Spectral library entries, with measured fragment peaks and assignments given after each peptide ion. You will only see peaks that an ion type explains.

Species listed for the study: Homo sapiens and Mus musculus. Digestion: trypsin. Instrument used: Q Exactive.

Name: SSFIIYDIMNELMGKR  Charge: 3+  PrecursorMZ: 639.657
120.080 100 imm. F
136.075 17 imm. Y
147.076 12 a2
175.069 8 b2
175.118 16 y1
199.179 14 internal II-CO
201.121 10 internal DI-CO
207.111 4 internal SF-CO
227.174 7 internal II
229.117 4 internal DI
233.164 30 internal FI-CO
235.106 3 internal SF
249.158 15 internal IY-CO
261.157 13 internal FI
277.154 4 internal IY
279.096 12 internal YD
304.127 45 b3-H2O
322.137 19 b3
360.233 13 y3
392.178 29 internal IYD
435.220 6 b4
489.745 4 y8++
491.269 14 y4
505.264 3 internal IIYD
546.287 8 y9++
603.797 9 y10++
685.328 19 y11++
733.399 13 y6
741.877 12 y12++
830.423 4 y7-NH3
847.441 28 y7
978.482 28 y8
1091.563 9 y9
1206.590 15 y10
1369.666 7 y11
Est. probability: 99%